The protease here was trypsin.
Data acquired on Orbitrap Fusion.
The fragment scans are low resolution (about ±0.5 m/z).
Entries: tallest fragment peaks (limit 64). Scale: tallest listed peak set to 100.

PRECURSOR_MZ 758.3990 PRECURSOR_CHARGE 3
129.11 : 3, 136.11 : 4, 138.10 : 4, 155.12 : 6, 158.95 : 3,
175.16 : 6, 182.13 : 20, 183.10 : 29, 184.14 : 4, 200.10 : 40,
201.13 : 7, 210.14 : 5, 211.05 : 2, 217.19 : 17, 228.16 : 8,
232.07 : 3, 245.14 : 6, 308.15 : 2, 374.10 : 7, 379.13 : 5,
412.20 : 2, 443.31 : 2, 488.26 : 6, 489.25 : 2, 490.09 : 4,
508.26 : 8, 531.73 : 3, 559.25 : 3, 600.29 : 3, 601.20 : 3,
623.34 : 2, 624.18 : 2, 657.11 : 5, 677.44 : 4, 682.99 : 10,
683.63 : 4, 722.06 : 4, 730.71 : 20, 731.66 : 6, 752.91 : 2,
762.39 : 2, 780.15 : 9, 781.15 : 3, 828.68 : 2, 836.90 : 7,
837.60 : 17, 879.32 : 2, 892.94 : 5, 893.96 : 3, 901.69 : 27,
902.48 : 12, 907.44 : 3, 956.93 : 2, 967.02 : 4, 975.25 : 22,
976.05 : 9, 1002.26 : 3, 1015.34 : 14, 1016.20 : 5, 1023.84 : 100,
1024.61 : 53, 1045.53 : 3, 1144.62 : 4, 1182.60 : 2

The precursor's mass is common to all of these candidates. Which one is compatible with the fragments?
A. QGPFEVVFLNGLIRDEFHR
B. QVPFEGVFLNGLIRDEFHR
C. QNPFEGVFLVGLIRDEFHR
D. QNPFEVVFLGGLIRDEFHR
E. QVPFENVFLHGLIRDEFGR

It's E: QVPFENVFLHGLIRDEFGR. The number of matched b and y ions is 2 for A, 7 for B, 5 for C, 8 for D and 17 for E.

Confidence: confident
Peaks accounted for:
| m/z | ion |
|---|---|
| 1023.84 | y(17)++ |
| 200.10 | a(2) |
| 901.69 | y(15)++ |
| 975.25 | y(16)++ |
| 730.71 | y(12)++ |
| 780.15 | y(13)++ |
| 228.16 | b(2) |
| 508.26 | y(4) |
| 836.90 | y(14)++ |
| 175.16 | y(1) |
| 210.14 | b(2)-H2O |
| 379.13 | y(3) |
| 657.11 | y(11)++ |
| 601.20 | b(5) |
| 600.29 | y(10)++ |
| 531.73 | y(9)++ |
| 232.07 | y(2) |
| 623.34 | y(5) |
| 308.15 | b(3)-NH3 |
| 762.39 | y(6)-NH3 |